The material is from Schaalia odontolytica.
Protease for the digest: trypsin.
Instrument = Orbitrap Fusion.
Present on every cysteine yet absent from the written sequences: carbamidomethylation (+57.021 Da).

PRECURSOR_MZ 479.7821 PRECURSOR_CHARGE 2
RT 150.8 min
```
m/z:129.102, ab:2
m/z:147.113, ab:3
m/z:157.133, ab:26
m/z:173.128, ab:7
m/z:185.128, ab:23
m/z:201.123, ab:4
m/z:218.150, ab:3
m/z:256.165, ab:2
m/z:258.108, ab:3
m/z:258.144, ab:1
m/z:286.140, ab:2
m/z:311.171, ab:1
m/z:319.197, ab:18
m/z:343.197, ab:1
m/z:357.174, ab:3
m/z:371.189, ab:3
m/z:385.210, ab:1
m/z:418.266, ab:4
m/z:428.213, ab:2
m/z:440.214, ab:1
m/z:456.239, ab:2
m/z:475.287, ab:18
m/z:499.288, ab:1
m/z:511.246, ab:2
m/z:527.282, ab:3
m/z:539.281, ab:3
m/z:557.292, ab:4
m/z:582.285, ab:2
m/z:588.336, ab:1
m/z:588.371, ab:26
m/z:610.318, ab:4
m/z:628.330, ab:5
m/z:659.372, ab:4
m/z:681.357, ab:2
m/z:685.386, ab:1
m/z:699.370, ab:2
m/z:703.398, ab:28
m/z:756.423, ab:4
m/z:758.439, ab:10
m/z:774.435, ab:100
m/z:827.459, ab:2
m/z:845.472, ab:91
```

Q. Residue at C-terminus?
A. K = lysine.

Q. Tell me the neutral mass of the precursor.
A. Computed: 957.550 Da. Method: (m/z − 1.00728) × 2.

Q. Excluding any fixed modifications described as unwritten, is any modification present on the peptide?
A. Nope.

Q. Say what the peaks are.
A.
| m/z | ion |
|---|---|
| 147.113 | y1 +K |
| 218.150 | y2 +A |
| 319.197 | y3 +T |
| 418.266 | y4 +V |
| 475.287 | y5 +G |
| 588.371 | y6 +L |
| 703.398 | y7 +D |
| 774.435 | y8 +A |
| 845.472 | y9 +A |
| 185.128 | b2 +IA |
| 256.165 | b3 +A |
| 371.189 | b4 +D |
| 129.102 | y1-H2O |
| 201.123 | y2-NH3 |
| 685.386 | y7-H2O |
| 343.197 | y7-H2O++ |
| 756.423 | y8-H2O |
| 827.459 | y9-H2O |
| 157.133 | a2 |
| 258.108 | int AAD |
| 258.144 | int GVT |
| 286.140 | int DLG |
| 357.174 | int ADLG |
| 385.210 | int DLGV |

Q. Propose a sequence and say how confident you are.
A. IAADLGVTAK
Posterior probability: 0.99
Could also be: none found

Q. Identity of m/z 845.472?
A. The peak at m/z 845.472 is the ion y9, which here means the last 9 residues (AADLGVTAK), charge 1+.

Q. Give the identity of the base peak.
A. m/z 774.435 is labelled y8, which refers to the last 8 residues (ADLGVTAK), charge 1+.

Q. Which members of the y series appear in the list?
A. y1, y2, y3, y4, y5, y6, y7, y8 and y9.